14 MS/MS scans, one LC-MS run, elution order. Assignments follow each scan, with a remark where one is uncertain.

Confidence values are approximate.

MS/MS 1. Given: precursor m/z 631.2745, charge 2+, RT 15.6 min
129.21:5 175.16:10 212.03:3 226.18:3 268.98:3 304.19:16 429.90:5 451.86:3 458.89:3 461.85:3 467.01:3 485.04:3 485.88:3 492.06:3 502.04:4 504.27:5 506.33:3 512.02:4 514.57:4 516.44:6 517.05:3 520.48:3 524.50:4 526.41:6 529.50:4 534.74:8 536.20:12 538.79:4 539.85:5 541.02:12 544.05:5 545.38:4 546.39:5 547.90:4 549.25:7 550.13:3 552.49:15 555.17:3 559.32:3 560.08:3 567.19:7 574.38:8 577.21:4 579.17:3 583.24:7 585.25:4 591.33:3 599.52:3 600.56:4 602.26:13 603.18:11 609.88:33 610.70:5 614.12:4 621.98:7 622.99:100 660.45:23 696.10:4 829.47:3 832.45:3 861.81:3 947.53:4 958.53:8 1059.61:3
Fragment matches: y1 +R = 175.16 | y2 +E = 304.19 | y4 +AE = 504.27 | y6 +GV = 660.45 | y8 +GD = 832.45 | y9 +D = 947.53 | y10++ +R = 552.49 | b5 = 602.26 | b8 +GVA = 829.47 | b9 +E = 958.53
Top candidate: [Carbamyl]-DRDGDGVAEER (moderate, 75%)

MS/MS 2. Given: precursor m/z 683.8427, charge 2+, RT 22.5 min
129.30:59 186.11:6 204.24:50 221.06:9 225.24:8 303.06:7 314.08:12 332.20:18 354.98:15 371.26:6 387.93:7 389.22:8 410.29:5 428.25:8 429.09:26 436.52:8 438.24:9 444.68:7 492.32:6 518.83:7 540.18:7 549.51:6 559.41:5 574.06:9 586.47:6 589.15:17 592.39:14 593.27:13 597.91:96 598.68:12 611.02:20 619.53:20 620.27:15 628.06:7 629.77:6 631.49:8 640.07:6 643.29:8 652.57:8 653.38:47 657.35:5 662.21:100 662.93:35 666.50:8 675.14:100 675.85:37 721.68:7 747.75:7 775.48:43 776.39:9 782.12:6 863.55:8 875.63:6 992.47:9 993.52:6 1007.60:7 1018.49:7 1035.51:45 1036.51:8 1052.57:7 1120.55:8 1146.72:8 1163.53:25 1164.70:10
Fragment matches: y2 +GK = 204.24 | y3 +K = 332.20 | y5 +PY = 592.39 | y8 +GPE = 875.63 | y8++ = 438.24 | y10++ +YR = 597.91 | b3 +[Carbamyl]-EYR = 492.32 | b4 +G = 549.51 | b6 +PE = 775.48 | b8 +PY = 1035.51 | b9 +K = 1163.53 | b10++ +G = 611.02 | y1-H2O = 129.30 | y2-H2O = 186.11 | b8-NH3 = 1018.49 | b9-NH3 = 1146.72 | a8 = 1007.60 | p-H2O++ = 675.14 | b6 isotope = 776.39 | b8 isotope = 1036.51 | b9 isotope = 1164.70
Top candidate: [Carbamyl]-EYRGPEPYKGK (weak, 50%)

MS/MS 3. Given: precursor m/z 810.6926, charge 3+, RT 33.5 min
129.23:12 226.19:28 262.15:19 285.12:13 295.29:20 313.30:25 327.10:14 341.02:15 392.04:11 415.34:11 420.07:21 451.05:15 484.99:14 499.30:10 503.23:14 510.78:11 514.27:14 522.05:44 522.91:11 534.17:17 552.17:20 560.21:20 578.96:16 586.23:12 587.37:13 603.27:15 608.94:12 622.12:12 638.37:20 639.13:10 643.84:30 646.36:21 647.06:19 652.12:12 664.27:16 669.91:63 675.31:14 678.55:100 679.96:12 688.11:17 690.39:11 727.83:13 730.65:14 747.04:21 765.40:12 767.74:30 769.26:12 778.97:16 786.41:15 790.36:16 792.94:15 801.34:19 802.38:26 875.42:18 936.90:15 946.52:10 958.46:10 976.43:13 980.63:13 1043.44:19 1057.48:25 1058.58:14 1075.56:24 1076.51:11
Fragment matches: y2 +QD = 262.15 | y6 = 675.31 | y8 +AE = 875.42 | y9 +A = 946.52 | y10 +P = 1043.44 | y10++ = 522.05 | y14++ = 678.55 | y15++ +V = 727.83 | b6 = 503.23 | b7 +G = 560.21 | b12 = 976.43 | b10-NH3 = 801.34 | b13-H2O = 1057.48 | a10 = 790.36 | b13-H2O isotope = 1058.58
Top candidate: AGEMGGGSGNTGVPGASPAAEGNKNQD (strong, 90%)

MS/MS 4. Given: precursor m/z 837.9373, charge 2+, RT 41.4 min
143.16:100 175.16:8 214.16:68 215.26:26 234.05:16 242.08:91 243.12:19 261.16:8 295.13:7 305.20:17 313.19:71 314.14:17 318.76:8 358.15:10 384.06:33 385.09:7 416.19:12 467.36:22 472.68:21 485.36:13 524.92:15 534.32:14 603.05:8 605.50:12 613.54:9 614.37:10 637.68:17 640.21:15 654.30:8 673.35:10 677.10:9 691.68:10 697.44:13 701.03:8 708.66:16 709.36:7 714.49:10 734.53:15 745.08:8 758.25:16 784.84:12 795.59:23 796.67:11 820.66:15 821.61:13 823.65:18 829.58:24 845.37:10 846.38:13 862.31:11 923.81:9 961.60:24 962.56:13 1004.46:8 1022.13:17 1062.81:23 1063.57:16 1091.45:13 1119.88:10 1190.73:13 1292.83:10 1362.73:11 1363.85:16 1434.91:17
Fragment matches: y2 +SK = 234.05 | y3 +A = 305.20 | y5 +TQ = 534.32 | y6 +A = 605.50 | y7 +E = 734.53 | y8 +Q = 862.31 | y9 +V = 961.60 | y11 +QT = 1190.73 | y13 +AT = 1362.73 | b2 +[Carbamidomethyl]-IA = 242.08 | b3 +A = 313.19 | b4 +A = 384.06 | b5 +T = 485.36 | b6 +Q = 613.54 | b7 +T = 714.49 | y4-NH3 = 416.19 | y8-NH3 = 845.37 | b3-H2O = 295.13 | b5-H2O = 467.36 | b7-NH3 = 697.44 | a1 = 143.16 | a2 = 214.16 | b4 isotope = 385.09 | y9 isotope = 962.56
Top candidate: [Carbamidomethyl]-IAAATQTVQEATQASK (moderate, 70%)

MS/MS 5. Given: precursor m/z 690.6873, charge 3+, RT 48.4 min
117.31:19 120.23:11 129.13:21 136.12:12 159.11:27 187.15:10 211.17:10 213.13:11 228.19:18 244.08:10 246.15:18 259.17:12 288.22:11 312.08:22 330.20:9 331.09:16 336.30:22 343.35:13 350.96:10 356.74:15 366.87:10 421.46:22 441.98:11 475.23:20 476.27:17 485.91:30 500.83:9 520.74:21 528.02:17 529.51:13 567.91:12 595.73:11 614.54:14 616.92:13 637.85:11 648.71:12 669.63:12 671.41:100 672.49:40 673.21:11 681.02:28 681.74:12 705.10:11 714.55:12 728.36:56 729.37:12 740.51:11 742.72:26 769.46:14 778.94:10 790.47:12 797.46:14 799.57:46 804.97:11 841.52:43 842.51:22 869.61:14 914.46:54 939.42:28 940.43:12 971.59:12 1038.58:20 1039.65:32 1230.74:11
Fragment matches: y2 +AR = 246.15 | y4 +ND = 475.23 | y6 +PV = 671.41 | y6++ = 336.30 | y8 +GA = 799.57 | y9 +N[Deamidated] = 914.46 | y15++ = 778.94 | y19++ = 971.59 | b2 +AG = 129.13 | b8 = 728.36 | b9 +I = 841.52 | b9++ = 421.46 | b10++ +E = 485.91 | b11++ +S = 529.51 | y2-H2O = 228.19 | b11-H2O = 1039.65 | y6 isotope = 672.49 | b8 isotope = 729.37 | b9 isotope = 842.51
Top candidate: AGLKSGDVIESVN[Deamidated]GAPVNDAR (very strong, 98%)

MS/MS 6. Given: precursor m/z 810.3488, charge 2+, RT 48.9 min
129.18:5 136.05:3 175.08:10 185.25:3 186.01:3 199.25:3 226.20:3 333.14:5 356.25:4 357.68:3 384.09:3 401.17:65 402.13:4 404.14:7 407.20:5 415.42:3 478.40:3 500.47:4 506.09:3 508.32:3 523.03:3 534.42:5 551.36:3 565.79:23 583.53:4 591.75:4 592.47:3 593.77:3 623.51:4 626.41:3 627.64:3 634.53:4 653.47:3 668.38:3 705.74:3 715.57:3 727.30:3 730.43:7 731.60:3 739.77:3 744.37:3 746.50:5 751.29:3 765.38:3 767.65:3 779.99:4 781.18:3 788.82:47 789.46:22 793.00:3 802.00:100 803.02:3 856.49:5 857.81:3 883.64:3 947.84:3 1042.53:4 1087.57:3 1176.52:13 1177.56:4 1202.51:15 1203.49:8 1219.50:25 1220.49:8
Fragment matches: none made
Top candidate: no confident match

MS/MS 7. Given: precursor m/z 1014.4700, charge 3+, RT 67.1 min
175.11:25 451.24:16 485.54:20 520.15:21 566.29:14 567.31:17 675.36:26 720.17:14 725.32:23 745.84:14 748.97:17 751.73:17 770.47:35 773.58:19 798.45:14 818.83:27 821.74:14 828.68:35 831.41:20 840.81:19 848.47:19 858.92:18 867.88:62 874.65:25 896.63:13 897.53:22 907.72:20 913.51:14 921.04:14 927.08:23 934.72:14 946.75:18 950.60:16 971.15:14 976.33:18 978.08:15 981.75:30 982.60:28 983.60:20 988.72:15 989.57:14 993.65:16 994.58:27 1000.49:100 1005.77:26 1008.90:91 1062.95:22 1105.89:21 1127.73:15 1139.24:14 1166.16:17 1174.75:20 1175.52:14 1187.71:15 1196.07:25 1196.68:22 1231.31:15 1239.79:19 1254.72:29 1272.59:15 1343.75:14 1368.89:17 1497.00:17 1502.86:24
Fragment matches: none made
Top candidate: unidentified

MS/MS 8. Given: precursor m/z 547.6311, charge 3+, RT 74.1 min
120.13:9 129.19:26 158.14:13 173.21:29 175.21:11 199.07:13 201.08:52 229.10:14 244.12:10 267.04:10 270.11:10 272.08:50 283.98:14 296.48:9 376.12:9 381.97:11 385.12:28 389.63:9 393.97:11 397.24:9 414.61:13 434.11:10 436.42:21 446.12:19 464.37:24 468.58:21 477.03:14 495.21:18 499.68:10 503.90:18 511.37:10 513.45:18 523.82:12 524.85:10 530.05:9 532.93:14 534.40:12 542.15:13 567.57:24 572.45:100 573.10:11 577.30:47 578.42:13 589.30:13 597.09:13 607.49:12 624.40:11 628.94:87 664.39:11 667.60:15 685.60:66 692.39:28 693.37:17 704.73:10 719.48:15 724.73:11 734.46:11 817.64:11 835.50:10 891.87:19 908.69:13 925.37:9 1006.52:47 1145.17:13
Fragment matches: y1 +R = 175.21 | y4 +AFA = 464.37 | y5 +L = 577.30 | y6 +D = 692.39 | y9 +DAK = 1006.52 | y9++ = 503.90 | y10++ +H = 572.45 | y11++ +L = 628.94 | y12++ +I = 685.60 | b2 +[Carbamyl]-DI = 272.08 | b3 +I = 385.12 | b9++ = 532.93 | b10++ +L = 589.30 | y2-NH3 = 229.10 | b9-H2O++ = 523.82 | a2 = 244.12 | imm(F) = 120.13 | y5 isotope = 578.42
Top candidate: [Carbamyl]-DIILHDAKDLAFAR (moderate, 80%)

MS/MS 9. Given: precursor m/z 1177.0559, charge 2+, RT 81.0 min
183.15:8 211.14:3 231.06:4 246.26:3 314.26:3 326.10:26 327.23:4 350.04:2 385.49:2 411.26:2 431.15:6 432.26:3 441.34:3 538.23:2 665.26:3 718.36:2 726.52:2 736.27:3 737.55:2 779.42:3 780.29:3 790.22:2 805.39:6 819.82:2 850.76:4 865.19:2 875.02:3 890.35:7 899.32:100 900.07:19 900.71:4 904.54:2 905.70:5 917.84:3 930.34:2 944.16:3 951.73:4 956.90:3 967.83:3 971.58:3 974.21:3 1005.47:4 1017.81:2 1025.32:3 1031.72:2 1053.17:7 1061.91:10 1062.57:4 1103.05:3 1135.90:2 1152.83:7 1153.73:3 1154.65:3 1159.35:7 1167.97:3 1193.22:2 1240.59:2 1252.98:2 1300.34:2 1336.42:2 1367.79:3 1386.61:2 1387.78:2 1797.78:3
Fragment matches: y2 +AR = 246.26 | y4 +GQ = 431.15 | y7 +ATD = 718.36 | y8 +S = 805.39 | y9 +V = 904.54 | y10 +T = 1005.47 | y13 +FSF = 1386.61 | y17++ = 899.32 | y20++ +PLD = 1061.91 | b2 +TE = 231.06 | b4 +PL = 441.34 | b5-H2O = 538.23 | y13 isotope = 1387.78
Top candidate: TEPLDPPTDFSFTVSATDGQAR selected as M+1 (very strong, 99%)

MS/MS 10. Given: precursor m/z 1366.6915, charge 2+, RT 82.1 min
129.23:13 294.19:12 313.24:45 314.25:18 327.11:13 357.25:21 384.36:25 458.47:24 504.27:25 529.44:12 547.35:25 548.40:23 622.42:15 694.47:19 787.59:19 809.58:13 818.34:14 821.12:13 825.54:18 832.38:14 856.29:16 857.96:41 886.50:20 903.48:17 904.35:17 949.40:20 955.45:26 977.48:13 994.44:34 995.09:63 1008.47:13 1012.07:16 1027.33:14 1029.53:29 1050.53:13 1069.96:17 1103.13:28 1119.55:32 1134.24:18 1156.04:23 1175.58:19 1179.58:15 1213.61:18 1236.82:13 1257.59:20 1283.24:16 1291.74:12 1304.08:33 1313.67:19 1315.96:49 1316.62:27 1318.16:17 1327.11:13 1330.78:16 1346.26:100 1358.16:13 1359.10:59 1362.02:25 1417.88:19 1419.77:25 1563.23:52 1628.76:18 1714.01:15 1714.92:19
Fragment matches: none made
Top candidate: no reliable match

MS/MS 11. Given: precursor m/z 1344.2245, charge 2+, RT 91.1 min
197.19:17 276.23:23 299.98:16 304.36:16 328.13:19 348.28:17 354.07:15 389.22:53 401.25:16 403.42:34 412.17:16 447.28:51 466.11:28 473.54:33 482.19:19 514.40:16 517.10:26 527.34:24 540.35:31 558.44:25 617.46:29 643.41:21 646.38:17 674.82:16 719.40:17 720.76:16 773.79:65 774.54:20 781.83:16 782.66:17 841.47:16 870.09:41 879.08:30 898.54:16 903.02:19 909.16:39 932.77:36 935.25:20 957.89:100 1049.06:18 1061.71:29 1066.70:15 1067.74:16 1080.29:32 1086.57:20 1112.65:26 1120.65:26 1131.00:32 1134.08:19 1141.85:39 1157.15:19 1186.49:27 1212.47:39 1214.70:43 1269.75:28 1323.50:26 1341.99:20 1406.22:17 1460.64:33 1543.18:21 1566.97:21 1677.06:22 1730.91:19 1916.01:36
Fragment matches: none made
Top candidate: no reliable match

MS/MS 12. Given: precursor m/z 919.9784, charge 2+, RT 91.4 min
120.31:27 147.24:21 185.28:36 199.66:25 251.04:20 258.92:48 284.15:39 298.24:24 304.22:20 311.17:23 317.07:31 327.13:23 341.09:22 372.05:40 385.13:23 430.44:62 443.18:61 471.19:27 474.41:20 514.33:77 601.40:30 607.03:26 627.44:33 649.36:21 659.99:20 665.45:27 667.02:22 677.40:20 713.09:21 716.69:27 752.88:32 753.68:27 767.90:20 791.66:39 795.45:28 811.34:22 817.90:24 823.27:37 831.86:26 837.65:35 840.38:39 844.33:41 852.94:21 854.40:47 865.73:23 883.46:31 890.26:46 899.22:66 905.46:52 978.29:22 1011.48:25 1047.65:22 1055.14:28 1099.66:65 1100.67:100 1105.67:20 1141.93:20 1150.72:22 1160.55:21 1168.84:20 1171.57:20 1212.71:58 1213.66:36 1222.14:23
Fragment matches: y3 +AAR = 317.07 | y4 +L = 430.44 | y10 = 1099.66 | y11 +I = 1212.71 | y11++ = 607.03 | b3 +[Carbamyl]-ASG = 258.92 | b4 +L = 372.05 | b5 +A = 443.18 | b6 +A = 514.33 | b7 +L = 627.44 | b9 +IA = 811.34 | y9-NH3 = 1011.48 | y11 isotope = 1213.66
Top candidate: [Carbamyl]-ASGLAALIATHNMDLAAR (strong, 90%)

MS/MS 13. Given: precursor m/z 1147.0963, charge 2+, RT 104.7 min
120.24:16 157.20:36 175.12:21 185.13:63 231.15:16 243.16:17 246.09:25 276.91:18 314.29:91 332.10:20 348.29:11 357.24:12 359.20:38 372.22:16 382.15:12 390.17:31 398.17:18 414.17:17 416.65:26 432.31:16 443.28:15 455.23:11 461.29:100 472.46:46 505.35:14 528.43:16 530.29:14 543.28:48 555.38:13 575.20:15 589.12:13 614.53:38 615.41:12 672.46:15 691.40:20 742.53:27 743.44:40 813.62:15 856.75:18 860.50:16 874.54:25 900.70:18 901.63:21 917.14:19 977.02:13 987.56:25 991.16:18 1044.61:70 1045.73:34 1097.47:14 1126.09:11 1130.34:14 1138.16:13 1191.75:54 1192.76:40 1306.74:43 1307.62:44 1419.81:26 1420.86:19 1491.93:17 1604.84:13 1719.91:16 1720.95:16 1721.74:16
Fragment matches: y1 +R = 175.12 | y2 +A = 246.09 | y3 +L = 359.20 | y4 +L = 472.46 | y5 +A = 543.28 | y6 +A = 614.53 | y8 +GA = 742.53 | y9 +A = 813.62 | y10 +S = 900.70 | y12 +GS = 1044.61 | y13 +F = 1191.75 | y14 +D = 1306.74 | y15 +I = 1419.81 | y18 +GGA = 1604.84 | y19 +N[Deamidated] = 1719.91 | y19++ = 860.50 | y20++ +L = 917.14 | b2 +AL = 185.13 | b3 +E = 314.29 | b4 +F = 461.29 | b9 = 874.54 | b4-H2O = 443.28 | b6-NH3 = 672.46 | a2 = 157.20 | y11 or b10 = 987.56 | p-H2O++ = 1138.16 | imm(F) = 120.24 | y6 isotope = 615.41 | y12 isotope = 1045.73 | y13 isotope = 1192.76 | y14 isotope = 1307.62 | y15 isotope = 1420.86 | y19 isotope = 1720.95
Top candidate: ALEFLN[Deamidated]GGAIDFGSSAGAAALLAR (strong, 95%)

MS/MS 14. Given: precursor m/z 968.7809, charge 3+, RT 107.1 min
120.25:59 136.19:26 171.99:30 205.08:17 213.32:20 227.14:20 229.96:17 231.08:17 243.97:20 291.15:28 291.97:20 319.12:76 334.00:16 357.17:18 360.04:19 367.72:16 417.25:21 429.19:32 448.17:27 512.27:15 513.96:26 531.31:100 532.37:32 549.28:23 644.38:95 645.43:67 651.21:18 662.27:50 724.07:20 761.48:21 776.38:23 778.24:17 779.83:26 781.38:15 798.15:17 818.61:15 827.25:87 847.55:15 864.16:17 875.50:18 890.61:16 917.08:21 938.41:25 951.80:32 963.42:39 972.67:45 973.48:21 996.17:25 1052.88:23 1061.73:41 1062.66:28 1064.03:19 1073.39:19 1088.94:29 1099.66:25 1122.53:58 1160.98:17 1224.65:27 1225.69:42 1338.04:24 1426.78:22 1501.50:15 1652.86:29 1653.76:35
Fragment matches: y4 = 512.27 | y8 = 1061.73 | y9 +Y = 1224.65 | y11 +MA = 1426.78 | y12++ +E = 778.24 | y13 +P = 1652.86 | y13++ = 827.25 | y16++ +GYA = 972.67 | b2 +[Carbamyl]-AG = 171.99 | b3 +F = 319.12 | b4 +E = 448.17 | b5 +T = 549.28 | b6 +L = 662.27 | b7 +V = 761.48 | b8 +E = 890.61 | b18++ = 996.17 | y3-H2O = 357.17 | b6-H2O = 644.38 | a3 = 291.15 | y8++ or b5-H2O = 531.31 | imm(F) = 120.25 | imm(Y) = 136.19 | y8 isotope = 1062.66 | y13 isotope = 1653.76
Top candidate: [Carbamyl]-AGFETLVEAGYAPEMAYFEC[Carbamidomethyl]LHEVK (strong, 90%)

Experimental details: The origin of the sample is Methylorubrum extorquens PA1. The sample: strain: PA1; material: bacterial cells. Proteins were proteolysed with trypsin. MS2 spectra: HCD, acquired on Orbitrap Fusion. Expect fragment mass errors of up to 0.5 m/z.